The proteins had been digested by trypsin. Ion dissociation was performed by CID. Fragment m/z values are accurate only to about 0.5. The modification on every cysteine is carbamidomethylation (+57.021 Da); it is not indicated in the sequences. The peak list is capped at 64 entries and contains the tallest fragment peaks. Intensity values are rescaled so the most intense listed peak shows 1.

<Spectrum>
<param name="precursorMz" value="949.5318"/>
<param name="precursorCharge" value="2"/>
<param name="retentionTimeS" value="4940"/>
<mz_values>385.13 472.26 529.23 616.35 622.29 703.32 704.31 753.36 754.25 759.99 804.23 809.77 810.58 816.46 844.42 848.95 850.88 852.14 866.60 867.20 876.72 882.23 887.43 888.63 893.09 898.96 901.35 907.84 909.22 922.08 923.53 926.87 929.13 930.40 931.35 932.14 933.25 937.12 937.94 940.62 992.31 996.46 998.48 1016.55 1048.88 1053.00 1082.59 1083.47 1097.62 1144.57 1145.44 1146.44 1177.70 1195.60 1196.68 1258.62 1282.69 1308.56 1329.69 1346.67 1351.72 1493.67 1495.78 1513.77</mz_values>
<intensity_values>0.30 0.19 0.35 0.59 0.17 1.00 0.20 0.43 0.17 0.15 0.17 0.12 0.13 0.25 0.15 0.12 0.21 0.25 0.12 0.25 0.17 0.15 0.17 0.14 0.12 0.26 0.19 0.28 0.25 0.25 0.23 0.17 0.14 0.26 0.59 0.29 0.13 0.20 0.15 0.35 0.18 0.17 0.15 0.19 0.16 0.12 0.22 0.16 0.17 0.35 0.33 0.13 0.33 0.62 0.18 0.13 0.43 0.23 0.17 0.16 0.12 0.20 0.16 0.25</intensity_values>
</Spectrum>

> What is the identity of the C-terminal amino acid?
The residue is arginine (R).

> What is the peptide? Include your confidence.
LALGTLALEEALSSGSPIR
Confidence: very high, 99%

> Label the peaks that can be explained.
385.13 (y3), 472.26 (y4), 529.23 (y5), 616.35 (y6), 622.29 (b7-H2O), 703.32 (y7), 704.31 (y7 isotope), 753.36 (b8), 754.25 (b8 isotope), 816.46 (y8), 887.43 (y9), 893.09 (y18++), 940.62 (precursor-H2O++), 998.48 (y10-H2O), 1016.55 (y10), 1082.59 (b11), 1083.47 (b11 isotope), 1177.70 (b12-H2O), 1195.60 (b12), 1196.68 (b12 isotope), 1258.62 (y12), 1282.69 (b13), 1329.69 (y13), 1351.72 (b14-H2O), 1495.78 (b16-H2O), 1513.77 (b16)